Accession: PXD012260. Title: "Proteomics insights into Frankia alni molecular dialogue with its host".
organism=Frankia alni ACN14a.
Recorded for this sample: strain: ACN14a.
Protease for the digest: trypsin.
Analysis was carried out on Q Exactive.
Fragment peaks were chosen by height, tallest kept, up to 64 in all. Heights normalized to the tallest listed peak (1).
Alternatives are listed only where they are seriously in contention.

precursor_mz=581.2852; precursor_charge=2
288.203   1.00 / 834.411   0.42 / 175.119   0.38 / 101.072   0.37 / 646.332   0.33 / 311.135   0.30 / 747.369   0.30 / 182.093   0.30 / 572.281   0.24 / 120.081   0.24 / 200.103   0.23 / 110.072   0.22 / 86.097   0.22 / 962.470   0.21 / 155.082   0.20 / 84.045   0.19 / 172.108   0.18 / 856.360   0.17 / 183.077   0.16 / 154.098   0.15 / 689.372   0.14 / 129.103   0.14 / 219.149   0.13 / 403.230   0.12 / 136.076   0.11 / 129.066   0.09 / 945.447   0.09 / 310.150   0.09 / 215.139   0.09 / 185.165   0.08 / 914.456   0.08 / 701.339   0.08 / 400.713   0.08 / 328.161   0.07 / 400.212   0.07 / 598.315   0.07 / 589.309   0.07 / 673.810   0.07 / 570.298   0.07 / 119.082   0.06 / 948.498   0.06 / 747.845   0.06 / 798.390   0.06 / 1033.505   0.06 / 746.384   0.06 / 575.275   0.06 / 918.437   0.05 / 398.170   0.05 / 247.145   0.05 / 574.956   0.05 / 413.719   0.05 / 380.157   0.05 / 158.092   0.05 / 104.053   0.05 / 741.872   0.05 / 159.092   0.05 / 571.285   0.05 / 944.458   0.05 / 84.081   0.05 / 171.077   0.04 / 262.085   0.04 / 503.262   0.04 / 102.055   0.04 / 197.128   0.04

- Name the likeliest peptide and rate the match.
  QAQSTGWDIR
Match confidence: confident, 99%
Alternatives: none found

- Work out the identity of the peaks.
  84.05 immonium Q-NH3, 86.10 immonium L/I, 101.07 a1, 158.09 y1-NH3, 159.09 immonium W, 172.11 a2, 175.12 y1, 182.09 b2-H2O, 183.08 b2-NH3, 200.10 b2, 288.20 y2, 310.15 b3-H2O, 311.14 b3-NH3, 328.16 b3, 398.17 b4-NH3, 403.23 y3, 572.28 prec-H2O^2+, 589.31 y4, 646.33 y5, 834.41 y7, 856.36 b8-H2O, 944.46 y8-H2O, 945.45 y8-NH3, 962.47 y8, 1033.51 y9

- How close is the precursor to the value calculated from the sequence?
  theoretical_mz=581.2860; error=-1.4 ppm.

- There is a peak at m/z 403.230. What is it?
  m/z 403.230, ion y3, the last 3 residues (DIR), charge 1+.

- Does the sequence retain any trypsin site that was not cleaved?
  No missed cleavages.

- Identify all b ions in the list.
  b2 and b3.